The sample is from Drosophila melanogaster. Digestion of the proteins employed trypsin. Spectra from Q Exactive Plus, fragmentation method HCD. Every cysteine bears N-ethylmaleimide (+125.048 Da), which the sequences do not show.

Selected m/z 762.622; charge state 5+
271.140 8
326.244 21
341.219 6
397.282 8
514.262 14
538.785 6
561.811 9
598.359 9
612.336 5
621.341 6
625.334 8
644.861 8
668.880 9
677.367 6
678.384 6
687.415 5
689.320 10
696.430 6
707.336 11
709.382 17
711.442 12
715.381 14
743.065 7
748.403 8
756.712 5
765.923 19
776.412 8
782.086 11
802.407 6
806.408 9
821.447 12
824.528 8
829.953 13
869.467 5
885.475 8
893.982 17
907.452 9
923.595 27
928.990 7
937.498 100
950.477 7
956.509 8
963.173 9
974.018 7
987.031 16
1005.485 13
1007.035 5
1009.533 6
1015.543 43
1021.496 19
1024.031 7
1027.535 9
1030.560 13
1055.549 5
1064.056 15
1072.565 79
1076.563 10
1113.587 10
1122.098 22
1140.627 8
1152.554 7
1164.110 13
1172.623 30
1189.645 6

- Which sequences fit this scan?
  #1 IVIAGLEKVPSSASITVNGVSQQLEVLHHDNTVVVR	high

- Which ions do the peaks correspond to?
  271.140 [VNG internal], 326.244 [b(3)], 341.219 [VIAG internal], 397.282 [b(4)], 538.785 [y(9)++], 625.334 [y(16)+++], 644.861 [y(11)++], 677.367 [y(18)+++], 687.415 [y(6)], 696.430 [b(7)], 709.382 [y(12)++], 715.381 [y(19)+++], 748.403 [y(20)+++], 765.923 [y(13)++], 782.086 [y(21)+++], 821.447 [y(14)-NH3++], 824.528 [b(8)], 829.953 [y(14)++], 885.475 [y(15)-NH3++], 893.982 [y(15)++], 923.595 [b(9)], 928.990 [y(16)-NH3++], 937.498 [y(16)++], 987.031 [y(17)++], 1007.035 [y(18)-NH3++], 1015.543 [y(18)++], 1064.056 [y(19)-NH3++], 1072.565 [y(19)++], 1076.563 [y(9)], 1113.587 [y(20)-NH3++], 1122.098 [y(20)++], 1164.110 [y(21)-NH3++], 1172.623 [y(21)++], 1189.645 [y(10)]

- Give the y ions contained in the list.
  y6, y9, y10, y11, y12, y13, y14, y15, y16, y17, y18, y19, y20 and y21.